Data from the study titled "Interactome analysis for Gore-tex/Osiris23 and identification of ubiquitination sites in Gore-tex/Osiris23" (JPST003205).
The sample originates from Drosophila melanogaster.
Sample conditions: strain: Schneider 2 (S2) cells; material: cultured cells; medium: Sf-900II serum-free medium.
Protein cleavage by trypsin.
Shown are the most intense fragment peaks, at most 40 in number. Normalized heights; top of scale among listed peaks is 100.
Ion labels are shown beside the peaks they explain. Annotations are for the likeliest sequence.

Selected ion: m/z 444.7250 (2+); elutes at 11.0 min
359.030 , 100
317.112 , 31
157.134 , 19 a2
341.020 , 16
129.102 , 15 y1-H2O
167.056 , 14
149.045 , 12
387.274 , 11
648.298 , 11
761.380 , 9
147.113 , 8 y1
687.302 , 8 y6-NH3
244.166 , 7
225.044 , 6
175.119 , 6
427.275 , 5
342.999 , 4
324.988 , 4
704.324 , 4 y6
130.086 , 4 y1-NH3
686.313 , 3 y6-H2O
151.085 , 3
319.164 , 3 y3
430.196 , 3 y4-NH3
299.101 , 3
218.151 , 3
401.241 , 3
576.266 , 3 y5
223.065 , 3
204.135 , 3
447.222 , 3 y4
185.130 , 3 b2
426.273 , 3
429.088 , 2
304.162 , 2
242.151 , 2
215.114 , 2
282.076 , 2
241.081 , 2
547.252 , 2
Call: AIQEQGDK, firm
Modifications: none
Molecular formula: C36H61N11O15
Calculated monoisotopic mass: 887.4349 Da
Explained intensity: 22%
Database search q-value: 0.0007